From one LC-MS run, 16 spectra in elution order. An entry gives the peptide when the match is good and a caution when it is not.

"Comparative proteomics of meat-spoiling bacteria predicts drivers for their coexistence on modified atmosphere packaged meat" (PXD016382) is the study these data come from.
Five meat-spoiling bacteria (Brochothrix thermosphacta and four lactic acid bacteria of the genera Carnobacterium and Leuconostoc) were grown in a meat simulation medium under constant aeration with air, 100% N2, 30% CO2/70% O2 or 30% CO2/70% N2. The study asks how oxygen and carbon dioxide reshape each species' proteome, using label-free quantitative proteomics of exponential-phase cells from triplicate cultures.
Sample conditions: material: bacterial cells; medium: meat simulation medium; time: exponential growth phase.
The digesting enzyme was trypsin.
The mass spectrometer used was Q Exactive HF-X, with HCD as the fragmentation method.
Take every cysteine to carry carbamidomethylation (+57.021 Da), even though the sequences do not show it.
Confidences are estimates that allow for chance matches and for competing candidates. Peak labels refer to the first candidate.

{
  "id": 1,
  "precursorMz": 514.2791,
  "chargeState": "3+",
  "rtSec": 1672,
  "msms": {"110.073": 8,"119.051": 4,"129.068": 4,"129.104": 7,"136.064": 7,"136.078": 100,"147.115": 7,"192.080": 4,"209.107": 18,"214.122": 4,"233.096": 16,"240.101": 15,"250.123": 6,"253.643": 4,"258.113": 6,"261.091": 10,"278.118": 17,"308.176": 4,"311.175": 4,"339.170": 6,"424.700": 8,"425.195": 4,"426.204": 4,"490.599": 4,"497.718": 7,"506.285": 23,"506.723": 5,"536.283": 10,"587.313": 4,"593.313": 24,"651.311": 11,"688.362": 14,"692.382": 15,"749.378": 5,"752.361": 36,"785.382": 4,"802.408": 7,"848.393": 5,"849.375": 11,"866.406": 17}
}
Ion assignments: 147.115 is y1, 749.378 is y7, 209.107 is b2, 308.176 is b3, 110.073 is immonium H
Top candidate: AHVNVGTIGHVDHGK
ID confidence: 0.90
Mods: none
Molecular formula: C66H105N23O20
Precursor mass error: +16.1 ppm
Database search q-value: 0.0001
Neutral mass: 1539.815 Da

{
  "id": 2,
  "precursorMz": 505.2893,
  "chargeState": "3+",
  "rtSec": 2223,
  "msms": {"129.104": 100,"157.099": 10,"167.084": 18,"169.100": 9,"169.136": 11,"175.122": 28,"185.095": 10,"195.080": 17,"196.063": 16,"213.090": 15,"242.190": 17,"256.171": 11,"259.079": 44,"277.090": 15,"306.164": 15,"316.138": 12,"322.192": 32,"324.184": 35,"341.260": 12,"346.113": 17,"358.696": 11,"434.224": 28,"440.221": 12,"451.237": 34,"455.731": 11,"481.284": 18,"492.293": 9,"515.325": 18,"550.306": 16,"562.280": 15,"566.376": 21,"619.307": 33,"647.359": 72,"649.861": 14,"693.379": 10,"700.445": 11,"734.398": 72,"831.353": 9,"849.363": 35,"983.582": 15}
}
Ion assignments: 515.325 is y5, 700.445 is y7, 983.582 is y9, 492.293 is y9 2+, 649.861 is y12 2+, 693.379 is y13 2+, 157.099 is b3 2+, 129.104 is y1-H2O
Top candidate: KSPMSPWGKPTLGK
ID confidence: 0.90
Mods: none
Molecular formula: C69H112N18O18S
Precursor mass error: +22.3 ppm
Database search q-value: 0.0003
Neutral mass: 1512.846 Da
Probable co-eluting peptide: LKVPAGVDDGQQMR (3+), giving 175.122 is y1, 242.190 is b2, 306.164 is y2, 341.260 is b3, 434.224 is y3, 566.376 is b6, 619.307 is y5, 849.363 is y7

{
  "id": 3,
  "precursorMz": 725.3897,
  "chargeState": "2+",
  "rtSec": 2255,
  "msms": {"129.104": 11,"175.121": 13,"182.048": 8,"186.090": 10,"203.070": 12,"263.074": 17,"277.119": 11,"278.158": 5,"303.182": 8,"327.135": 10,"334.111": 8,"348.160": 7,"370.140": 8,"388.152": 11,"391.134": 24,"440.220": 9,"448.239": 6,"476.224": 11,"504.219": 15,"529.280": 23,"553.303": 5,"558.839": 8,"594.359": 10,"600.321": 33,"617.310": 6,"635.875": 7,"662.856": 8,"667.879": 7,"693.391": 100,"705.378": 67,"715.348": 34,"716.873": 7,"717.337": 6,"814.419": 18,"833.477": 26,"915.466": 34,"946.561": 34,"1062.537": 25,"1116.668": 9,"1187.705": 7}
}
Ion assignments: 175.121 is y1, 705.378 is y6, 833.477 is y7, 946.561 is y8, 1116.668 is y10, 558.839 is y10 2+, 1187.705 is y11, 594.359 is y11 2+, 667.879 is y12 2+, 263.074 is b2, 334.111 is b3, 391.134 is b4, 504.219 is b5, 617.310 is b6, 635.875 is y12-CH4SO 2+, 327.135 is b4-CH4SO, 440.220 is b5-CH4SO, 553.303 is b6-CH4SO, 476.224 is a5, 693.391 is precursor-CH4SO 2+, 716.873 is precursor-NH3 2+
Top candidate: DM[Oxidation]AGILKPQAAYR
ID confidence: 0.99
Mods: oxidation on M2
Molecular formula: C63H104N18O19S
Precursor mass error: +14.0 ppm
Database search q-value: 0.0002
Neutral mass: 1448.765 Da
Probable co-eluting peptide: SDGQFTVDAPEQR (2+), giving 203.070 is b2, 303.182 is y2, 388.152 is b4, 529.280 is y4, 600.321 is y5, 715.348 is y6, 814.419 is y7, 915.466 is y8, 1062.537 is y9

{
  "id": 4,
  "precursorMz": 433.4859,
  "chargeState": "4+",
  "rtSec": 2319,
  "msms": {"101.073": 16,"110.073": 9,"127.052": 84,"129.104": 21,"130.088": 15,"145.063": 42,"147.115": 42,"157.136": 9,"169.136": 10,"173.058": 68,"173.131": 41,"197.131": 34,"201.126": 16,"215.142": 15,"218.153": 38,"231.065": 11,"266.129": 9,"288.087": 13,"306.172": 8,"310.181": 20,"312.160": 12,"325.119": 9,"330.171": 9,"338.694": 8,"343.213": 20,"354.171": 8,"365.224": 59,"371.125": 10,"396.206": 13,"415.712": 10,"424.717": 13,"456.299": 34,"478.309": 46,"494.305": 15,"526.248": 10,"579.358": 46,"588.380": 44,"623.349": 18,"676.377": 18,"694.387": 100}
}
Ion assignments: 456.299 is y4, 694.387 is y6, 266.129 is b3, 526.248 is b5, 676.377 is y6-H2O, 338.694 is y6-H2O 2+, 101.073 is a2, 110.073 is immonium H
Top candidate: AGHPYIPVDSHTPLAR
ID confidence: 0.90
Mods: none
Molecular formula: C78H119N23O22
Precursor mass error: +14.1 ppm
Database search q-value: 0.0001
Neutral mass: 1729.914 Da

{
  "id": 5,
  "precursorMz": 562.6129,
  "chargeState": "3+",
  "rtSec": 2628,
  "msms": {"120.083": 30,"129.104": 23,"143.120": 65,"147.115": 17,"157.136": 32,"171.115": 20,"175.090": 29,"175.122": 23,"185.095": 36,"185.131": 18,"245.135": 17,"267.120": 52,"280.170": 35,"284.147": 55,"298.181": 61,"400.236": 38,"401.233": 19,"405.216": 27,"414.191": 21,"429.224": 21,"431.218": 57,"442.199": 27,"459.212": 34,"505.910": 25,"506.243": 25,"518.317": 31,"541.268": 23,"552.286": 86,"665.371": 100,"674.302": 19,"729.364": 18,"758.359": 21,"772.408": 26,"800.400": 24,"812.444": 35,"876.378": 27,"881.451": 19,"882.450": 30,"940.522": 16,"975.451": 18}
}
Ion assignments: 147.115 is y1, 876.378 is y7, 975.451 is y8, 758.359 is y13 2+, 505.910 is y13 3+, 171.115 is b2, 129.104 is y1-H2O, 143.120 is a2, 506.243 is y13 3+ isotope
Top candidate: GLPSEQVVWM[Oxidation]SHGDK
ID confidence: 0.85
Lower-ranked matches: anything else, probability 0.15
Mods: oxidation on M10
Molecular formula: C73H112N20O24S
Precursor mass error: +17.2 ppm
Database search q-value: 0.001
Neutral mass: 1684.817 Da

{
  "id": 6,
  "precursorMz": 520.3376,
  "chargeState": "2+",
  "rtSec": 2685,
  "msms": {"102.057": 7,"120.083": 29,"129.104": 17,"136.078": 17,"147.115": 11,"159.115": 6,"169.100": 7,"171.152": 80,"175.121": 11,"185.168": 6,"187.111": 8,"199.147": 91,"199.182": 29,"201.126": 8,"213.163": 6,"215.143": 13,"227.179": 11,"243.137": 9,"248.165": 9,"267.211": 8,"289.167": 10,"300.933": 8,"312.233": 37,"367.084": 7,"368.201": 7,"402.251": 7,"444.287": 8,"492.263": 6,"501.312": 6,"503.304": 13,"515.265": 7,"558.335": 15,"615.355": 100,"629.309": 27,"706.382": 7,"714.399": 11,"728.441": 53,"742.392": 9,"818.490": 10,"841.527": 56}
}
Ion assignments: 147.115 is y1, 248.165 is y2, 444.287 is y4, 501.312 is y5, 558.335 is y6, 615.355 is y7, 728.441 is y8, 841.527 is y9, 199.147 is b2, 312.233 is b3, 129.104 is y1-H2O, 171.152 is a2, 185.168 is internal VL-CO, 199.182 is internal LL-CO, 201.126 is internal VT, 213.163 is internal VL, 227.179 is internal LL
Top candidate: VVLLGGGPVTK
ID confidence: 0.99
Mods: none
Molecular formula: C48H86N12O13
Precursor mass error: +16.3 ppm
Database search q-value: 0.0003
Neutral mass: 1038.661 Da

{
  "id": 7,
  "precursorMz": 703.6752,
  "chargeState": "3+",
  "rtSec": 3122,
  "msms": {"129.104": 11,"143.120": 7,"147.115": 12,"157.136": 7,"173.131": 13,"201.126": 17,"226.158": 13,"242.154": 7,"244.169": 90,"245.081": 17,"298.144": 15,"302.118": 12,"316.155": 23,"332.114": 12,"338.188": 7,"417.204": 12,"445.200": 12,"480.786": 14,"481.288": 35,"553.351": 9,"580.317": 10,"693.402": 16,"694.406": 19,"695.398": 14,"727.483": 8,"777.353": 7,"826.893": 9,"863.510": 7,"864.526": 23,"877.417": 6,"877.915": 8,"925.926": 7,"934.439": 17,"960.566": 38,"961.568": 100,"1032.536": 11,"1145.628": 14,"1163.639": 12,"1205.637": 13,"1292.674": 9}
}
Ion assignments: 147.115 is y1, 777.353 is y13 2+, 826.893 is y14 2+, 877.417 is y15 2+, 934.439 is y16 2+, 242.154 is b3, 129.104 is y1-H2O, 925.926 is y16-NH3 2+, 338.188 is b4-H2O, 877.915 is y15 2+ isotope
Top candidate: AGINTVQELADKSEEDMMK
ID confidence: 0.90
Mods: none
Molecular formula: C86H145N23O34S2
Precursor mass error: +12.9 ppm
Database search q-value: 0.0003
Neutral mass: 2108.004 Da
Probable co-eluting peptide: LSDEPGIIEIYR (2+), giving 201.126 is b2, 316.155 is b3, 445.200 is b4, 580.317 is y4, 693.402 is y5, 863.510 is y7, 960.566 is y8

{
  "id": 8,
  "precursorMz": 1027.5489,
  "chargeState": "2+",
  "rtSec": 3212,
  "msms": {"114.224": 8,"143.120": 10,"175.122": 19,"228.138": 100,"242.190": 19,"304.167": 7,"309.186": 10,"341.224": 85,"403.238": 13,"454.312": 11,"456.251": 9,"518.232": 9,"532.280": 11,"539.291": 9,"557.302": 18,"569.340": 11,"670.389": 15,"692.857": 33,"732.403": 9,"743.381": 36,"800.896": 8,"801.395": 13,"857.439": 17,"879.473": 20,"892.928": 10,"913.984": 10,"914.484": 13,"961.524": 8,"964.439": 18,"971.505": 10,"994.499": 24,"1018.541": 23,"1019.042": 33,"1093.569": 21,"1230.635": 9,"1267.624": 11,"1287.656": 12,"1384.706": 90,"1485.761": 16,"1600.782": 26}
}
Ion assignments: 175.122 is y1, 304.167 is y2, 403.238 is y3, 532.280 is y4, 732.403 is y6, 879.473 is y7, 994.499 is y8, 1093.569 is y9, 1230.635 is y10, 1287.656 is y11, 1384.706 is y12, 692.857 is y12 2+, 1485.761 is y13, 743.381 is y13 2+, 1600.782 is y14, 800.896 is y14 2+, 857.439 is y15 2+, 913.984 is y16 2+, 228.138 is b2, 341.224 is b3, 454.312 is b4, 569.340 is b5, 670.389 is b6, 961.524 is b9, 1018.541 is precursor-H2O 2+, 1019.042 is precursor-NH3 2+, 456.251 is internal NIID, 801.395 is y14 2+ isotope, 914.484 is y16 2+ isotope
Top candidate: INIIDTPGHVDFTVEVER
ID confidence: 0.99
Mods: none
Molecular formula: C91H144N24O30
Precursor mass error: +17.1 ppm
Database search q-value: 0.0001
Neutral mass: 2053.083 Da

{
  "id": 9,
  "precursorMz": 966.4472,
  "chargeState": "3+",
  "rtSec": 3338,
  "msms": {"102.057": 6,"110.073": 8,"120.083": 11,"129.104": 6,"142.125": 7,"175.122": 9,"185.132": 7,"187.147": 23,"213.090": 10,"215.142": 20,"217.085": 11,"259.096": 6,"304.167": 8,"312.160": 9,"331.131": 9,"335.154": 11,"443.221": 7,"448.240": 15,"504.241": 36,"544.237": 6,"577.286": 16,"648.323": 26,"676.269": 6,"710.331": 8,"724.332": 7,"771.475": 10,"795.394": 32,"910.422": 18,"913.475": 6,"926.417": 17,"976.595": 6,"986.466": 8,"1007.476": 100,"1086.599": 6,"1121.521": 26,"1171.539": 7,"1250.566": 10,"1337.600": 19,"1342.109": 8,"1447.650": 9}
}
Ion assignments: 175.122 is y1, 335.154 is y2, 448.240 is y3, 577.286 is y4, 648.323 is y5, 795.394 is y6, 910.422 is y7, 1007.476 is y8, 504.241 is y8 2+, 1121.521 is y9, 1250.566 is y10, 1337.600 is y11, 986.466 is y17 2+, 1342.109 is y23 2+, 215.142 is b2, 676.269 is b6, 926.417 is b8, 1447.650 is b13, 724.332 is b13 2+, 312.160 is b3-H2O, 187.147 is a2, 185.132 is internal AI, 213.090 is internal PD, 217.085 is internal TD, 331.131 is internal SEN, 102.057 is immonium E, 110.073 is immonium H, 120.083 is immonium F
Top candidate: LTDCDAIHPGYGFLSENPDFAEICR
ID confidence: 0.99
Mods: only the fixed ones
Molecular formula: C126H185N33O42S2
Precursor mass error: +13.8 ppm
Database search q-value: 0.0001
Neutral mass: 2896.320 Da

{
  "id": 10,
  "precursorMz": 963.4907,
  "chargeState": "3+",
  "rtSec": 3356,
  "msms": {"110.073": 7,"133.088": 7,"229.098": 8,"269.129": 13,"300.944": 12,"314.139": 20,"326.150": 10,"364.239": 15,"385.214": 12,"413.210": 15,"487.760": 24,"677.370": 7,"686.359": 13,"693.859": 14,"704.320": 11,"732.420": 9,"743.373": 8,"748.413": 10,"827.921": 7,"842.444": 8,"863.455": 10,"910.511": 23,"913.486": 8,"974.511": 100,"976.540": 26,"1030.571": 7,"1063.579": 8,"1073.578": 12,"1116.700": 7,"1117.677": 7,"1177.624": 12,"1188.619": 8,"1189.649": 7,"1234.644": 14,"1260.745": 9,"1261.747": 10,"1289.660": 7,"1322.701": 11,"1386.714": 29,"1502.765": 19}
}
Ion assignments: 677.370 is y5, 748.413 is y6, 974.511 is y8, 487.760 is y8 2+, 1073.578 is y9, 1188.619 is y10, 1289.660 is y11, 1386.714 is y12, 693.859 is y12 2+, 827.921 is y15 2+, 364.239 is b3, 732.420 is b7, 863.455 is b8, 976.540 is b9, 1063.579 is b10, 1177.624 is b11, 1234.644 is b12, 1502.765 is b15, 910.511 is y8-CH4SO, 743.373 is b15-NH3 2+, 269.129 is internal NGP, 314.139 is internal PTD, 326.150 is internal NGPG, 413.210 is internal PTDV, 110.073 is immonium H
Top candidate: LLHPDGVMLSNGPGNPTDVPEALEM[Oxidation]IR
ID confidence: 0.90
Mods: oxidation on M25
Molecular formula: C124H202N34O41S2
Precursor mass error: +10.2 ppm
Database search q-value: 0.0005
Neutral mass: 2887.450 Da

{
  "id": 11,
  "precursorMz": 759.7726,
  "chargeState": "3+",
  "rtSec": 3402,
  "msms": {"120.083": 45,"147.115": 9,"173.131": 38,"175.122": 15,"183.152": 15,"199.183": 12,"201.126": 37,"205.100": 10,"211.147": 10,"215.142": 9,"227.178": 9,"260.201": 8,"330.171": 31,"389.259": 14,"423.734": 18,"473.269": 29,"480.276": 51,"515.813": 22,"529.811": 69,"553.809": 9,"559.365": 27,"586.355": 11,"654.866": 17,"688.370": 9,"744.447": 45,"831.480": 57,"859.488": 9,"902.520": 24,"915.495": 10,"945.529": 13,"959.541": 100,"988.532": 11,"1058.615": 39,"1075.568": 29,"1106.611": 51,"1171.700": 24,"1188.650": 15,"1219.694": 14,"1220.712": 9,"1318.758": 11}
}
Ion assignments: 175.122 is y1, 389.259 is y3, 559.365 is y5, 744.447 is y7, 831.480 is y8, 902.520 is y9, 1106.611 is y11, 553.809 is y11 2+, 1219.694 is y12, 211.147 is b2, 959.541 is b9, 480.276 is b9 2+, 1058.615 is b10, 529.811 is b10 2+, 1171.700 is b11, 586.355 is b11 2+, 183.152 is a2, 199.183 is internal LI-CO, 205.100 is internal FG, 215.142 is internal LT, 227.178 is internal LI, 120.083 is immonium F
Top candidate: LPGLIAHQEVLFGASGQGLTIR
ID confidence: 0.90
Mods: none
Molecular formula: C103H169N29O29
Precursor mass error: +14.0 ppm
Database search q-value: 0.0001
Neutral mass: 2276.296 Da

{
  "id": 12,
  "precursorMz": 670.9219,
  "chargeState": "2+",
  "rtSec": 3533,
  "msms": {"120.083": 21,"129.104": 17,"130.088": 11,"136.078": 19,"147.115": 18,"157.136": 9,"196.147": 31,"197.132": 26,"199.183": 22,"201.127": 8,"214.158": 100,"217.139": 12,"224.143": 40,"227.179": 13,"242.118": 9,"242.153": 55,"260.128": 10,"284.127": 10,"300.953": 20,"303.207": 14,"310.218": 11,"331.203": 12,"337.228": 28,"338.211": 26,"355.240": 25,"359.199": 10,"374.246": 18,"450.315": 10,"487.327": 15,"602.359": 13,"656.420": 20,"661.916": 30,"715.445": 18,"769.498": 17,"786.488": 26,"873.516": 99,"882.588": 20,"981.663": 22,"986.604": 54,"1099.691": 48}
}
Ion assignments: 147.115 is y1, 303.207 is y3, 374.246 is y4, 487.327 is y5, 602.359 is y6, 715.445 is y7, 786.488 is y8, 873.516 is y9, 986.604 is y10, 1099.691 is y11, 242.153 is b2, 355.240 is b3, 129.104 is y1-H2O, 130.088 is y1-NH3, 224.143 is b2-H2O, 337.228 is b3-H2O, 338.211 is b3-NH3, 450.315 is b4-H2O, 214.158 is a2, 661.916 is precursor-H2O 2+, 199.183 is internal II-CO, 201.127 is internal IS, 227.179 is internal II
Top candidate: QIIISALDIAGVK
ID confidence: 0.99
Mods: none
Molecular formula: C61H109N15O18
Precursor mass error: +16.2 ppm
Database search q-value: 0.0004
Neutral mass: 1339.829 Da

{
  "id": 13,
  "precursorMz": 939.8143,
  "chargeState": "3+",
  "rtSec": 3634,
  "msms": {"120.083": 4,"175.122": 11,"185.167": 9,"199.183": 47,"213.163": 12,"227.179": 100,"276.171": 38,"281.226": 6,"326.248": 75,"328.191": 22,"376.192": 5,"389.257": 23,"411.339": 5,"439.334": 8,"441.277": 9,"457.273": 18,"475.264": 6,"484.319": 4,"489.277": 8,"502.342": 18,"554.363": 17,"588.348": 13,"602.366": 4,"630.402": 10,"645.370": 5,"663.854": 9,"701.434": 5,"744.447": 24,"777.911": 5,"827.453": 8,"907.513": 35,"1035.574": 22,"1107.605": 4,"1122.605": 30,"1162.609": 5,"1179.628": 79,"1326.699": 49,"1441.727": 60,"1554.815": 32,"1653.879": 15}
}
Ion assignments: 120.083 is immonium F
Top candidate: GVTEMSFSTMVLTGINAASPHGNPGLTK
ID confidence: 0.45
Lower-ranked matches: anything else, probability 0.55
Neutral mass: 2816.421 Da

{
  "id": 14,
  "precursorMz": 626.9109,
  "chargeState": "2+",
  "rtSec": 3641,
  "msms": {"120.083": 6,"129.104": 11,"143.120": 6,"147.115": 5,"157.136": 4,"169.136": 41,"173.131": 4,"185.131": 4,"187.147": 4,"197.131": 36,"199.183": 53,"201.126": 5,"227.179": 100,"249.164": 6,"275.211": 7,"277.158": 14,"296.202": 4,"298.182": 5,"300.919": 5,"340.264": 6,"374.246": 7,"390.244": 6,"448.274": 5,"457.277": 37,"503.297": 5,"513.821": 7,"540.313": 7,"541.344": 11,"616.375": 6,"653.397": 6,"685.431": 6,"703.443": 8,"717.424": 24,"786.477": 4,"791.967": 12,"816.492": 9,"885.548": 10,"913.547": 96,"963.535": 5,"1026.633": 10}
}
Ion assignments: 147.115 is y1, 374.246 is y4, 616.375 is y6, 717.424 is y7, 816.492 is y8, 913.547 is y9, 457.277 is y9 2+, 1026.633 is y10, 513.821 is y10 2+, 227.179 is b2, 340.264 is b3, 129.104 is y1-H2O, 448.274 is y9-H2O 2+, 199.183 is a2, 169.136 is internal PV-CO, 173.131 is internal VT-CO, 197.131 is internal PV, 201.126 is internal VT, 298.182 is internal PVT, 540.313 is internal PVTLE, 653.397 is internal PVTLEL
Top candidate: LLIPVTLELGGK
ID confidence: 0.90
Mods: none
Molecular formula: C59H105N13O16
Precursor mass error: +21.6 ppm
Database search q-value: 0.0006
Neutral mass: 1251.807 Da

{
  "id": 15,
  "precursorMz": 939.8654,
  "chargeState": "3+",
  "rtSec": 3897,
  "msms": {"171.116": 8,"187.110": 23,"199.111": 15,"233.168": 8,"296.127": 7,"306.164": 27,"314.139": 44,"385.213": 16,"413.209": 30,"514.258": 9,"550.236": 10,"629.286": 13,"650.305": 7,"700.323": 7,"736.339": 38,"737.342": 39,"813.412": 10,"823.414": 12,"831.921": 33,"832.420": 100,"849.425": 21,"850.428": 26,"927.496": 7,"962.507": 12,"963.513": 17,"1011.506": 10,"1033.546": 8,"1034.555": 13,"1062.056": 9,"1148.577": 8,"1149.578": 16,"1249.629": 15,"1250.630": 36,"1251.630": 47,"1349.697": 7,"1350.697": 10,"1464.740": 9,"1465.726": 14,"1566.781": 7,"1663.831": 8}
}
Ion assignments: 187.110 is b2
Top candidate: VSDVKPGQWLAIYGVGGLGNLALQYAK
ID confidence: 0.45
Lower-ranked matches: anything else, probability 0.55
Neutral mass: 2816.574 Da

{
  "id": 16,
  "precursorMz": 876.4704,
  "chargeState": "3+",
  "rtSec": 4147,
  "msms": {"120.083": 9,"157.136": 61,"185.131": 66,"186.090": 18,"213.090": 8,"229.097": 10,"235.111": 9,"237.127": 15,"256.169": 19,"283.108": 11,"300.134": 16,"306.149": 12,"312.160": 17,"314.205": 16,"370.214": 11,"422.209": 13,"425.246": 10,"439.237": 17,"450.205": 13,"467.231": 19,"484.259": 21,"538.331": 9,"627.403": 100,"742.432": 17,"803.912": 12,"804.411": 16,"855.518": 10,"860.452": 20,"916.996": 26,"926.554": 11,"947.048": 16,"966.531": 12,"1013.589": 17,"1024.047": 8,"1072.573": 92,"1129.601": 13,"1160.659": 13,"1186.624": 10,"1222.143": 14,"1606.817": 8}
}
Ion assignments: 627.403 is y5, 314.205 is y5 2+, 742.432 is y6, 855.518 is y7, 926.554 is y8, 1013.589 is y9, 1160.659 is y10, 1606.817 is y14, 803.912 is y14 2+, 860.452 is y15 2+, 916.996 is y16 2+, 966.531 is y17 2+, 1024.047 is y18 2+, 1072.573 is y19 2+, 1129.601 is y20 2+, 1186.624 is y21 2+, 1222.143 is y22 2+, 185.131 is b2, 256.169 is b3, 370.214 is b4, 484.259 is b5, 467.231 is b5-NH3, 157.136 is a2, 186.090 is internal AN, 213.090 is internal PD, 229.097 is internal NN, 235.111 is internal FS, 300.134 is internal ANN, 306.149 is internal AFS, 312.160 is internal PDV, 425.246 is internal PDVL, 538.331 is internal PDVLL, 120.083 is immonium F, 804.411 is y14 2+ isotope
Top candidate: ALANNPDVLLMDEAFSALDPLNRK
ID confidence: 0.99
Mods: none
Molecular formula: C115H187N31O37S
Precursor mass error: +17.8 ppm
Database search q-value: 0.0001
Neutral mass: 2626.389 Da